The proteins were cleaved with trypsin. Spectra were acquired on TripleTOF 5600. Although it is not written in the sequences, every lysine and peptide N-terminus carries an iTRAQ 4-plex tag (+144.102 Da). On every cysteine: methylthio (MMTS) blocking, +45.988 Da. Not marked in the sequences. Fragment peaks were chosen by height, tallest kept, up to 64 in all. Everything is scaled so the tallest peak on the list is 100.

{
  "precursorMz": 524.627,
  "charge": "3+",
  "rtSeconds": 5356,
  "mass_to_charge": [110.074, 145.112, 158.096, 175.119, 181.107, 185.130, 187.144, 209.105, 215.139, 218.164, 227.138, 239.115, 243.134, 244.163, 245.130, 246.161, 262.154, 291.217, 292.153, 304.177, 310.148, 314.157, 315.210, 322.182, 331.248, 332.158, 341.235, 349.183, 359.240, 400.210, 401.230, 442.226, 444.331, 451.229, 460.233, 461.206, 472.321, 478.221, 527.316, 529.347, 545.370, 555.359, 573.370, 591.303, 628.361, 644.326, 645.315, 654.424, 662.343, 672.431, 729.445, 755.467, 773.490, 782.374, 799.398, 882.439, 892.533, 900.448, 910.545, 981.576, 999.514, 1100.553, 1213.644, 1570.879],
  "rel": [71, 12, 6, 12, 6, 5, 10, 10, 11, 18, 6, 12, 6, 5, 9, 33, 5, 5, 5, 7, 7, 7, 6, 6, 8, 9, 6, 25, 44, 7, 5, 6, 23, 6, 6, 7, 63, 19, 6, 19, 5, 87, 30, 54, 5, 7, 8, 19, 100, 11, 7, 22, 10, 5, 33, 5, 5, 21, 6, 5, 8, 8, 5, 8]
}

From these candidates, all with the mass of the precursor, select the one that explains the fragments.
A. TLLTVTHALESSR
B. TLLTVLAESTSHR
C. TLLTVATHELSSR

Answer: A, TLLTVTHALESSR. b and y ions matched in the spectrum: 20 for A, 10 for B and 14 for C.

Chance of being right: 0.99
Fragment ions: y1 +R 175.12; y2 +S 262.15; y3 +S 349.18; y4 +E 478.22; y5 +L 591.30; y6 +A 662.34; y7 +H 799.40; y7 2+ 400.21; y8 +T 900.45; y9 +V 999.51; y10 +T 1100.55; y11 +L 1213.64; b1 +T 246.16; b2 +L 359.24; b3 +L 472.32; b4 +T 573.37; b5 +V 672.43; b6 +T 773.49; b7 +H 910.55; b8 +A 981.58; y3-NH3 332.16; y4-NH3 461.21; y6-H2O 644.33; y6-NH3 645.32; y7-NH3 782.37; y8-H2O 882.44; y8-NH3 2+ 442.23; b2-H2O 341.24; b4-H2O 555.36; b5-H2O 654.42; b6-H2O 755.47; b7-H2O 892.53; a1 218.16; a2 331.25; a3 444.33; a4 545.37; int LT-CO 187.14; int LT 215.14; int LE 243.13; int THA 310.15; int HALE 451.23; imm. H 110.07